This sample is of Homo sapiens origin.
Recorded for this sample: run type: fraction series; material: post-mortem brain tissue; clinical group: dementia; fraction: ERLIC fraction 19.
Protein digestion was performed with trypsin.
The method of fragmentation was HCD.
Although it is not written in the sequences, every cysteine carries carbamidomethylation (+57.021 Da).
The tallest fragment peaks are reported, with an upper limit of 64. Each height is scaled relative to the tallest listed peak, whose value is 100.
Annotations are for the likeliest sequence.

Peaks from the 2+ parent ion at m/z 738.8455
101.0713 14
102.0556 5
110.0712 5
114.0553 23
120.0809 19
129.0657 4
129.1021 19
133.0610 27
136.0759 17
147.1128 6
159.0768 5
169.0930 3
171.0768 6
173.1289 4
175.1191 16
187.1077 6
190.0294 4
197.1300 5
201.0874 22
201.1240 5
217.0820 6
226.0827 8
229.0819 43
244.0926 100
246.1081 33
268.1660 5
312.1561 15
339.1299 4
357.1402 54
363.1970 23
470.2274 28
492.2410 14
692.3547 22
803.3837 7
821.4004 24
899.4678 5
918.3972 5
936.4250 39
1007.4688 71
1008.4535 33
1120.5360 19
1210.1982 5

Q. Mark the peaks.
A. 244.0926 [internal DQ], 1007.4688 [y9], 357.1402 [b3], 229.0819 [b2], 936.4250 [y8], 470.2274 [b4], 821.4004 [y7], 114.0553 [b1], 363.1970 [y3], 692.3547 [y6], 201.0874 [a2], 1120.5360 [y10], 175.1191 [y1], 492.2410 [y4], 101.0713 [imm. Q], 803.3837 [y7-H2O], 217.0820 [internal ES], 102.0556 [imm. E], 201.1240 [internal SL], 339.1299 [b3-H2O], 173.1289 [internal SL-CO]

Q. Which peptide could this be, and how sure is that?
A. (ac)-ADQLADESLESTR
Assignment confidence: 99%

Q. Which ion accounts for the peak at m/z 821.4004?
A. Peak at m/z 821.4004, assigned y7: the last 7 residues (ESLESTR), charge 1+.

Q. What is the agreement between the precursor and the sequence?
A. The mass error is +1.7 ppm, as the calculated m/z is 738.8443.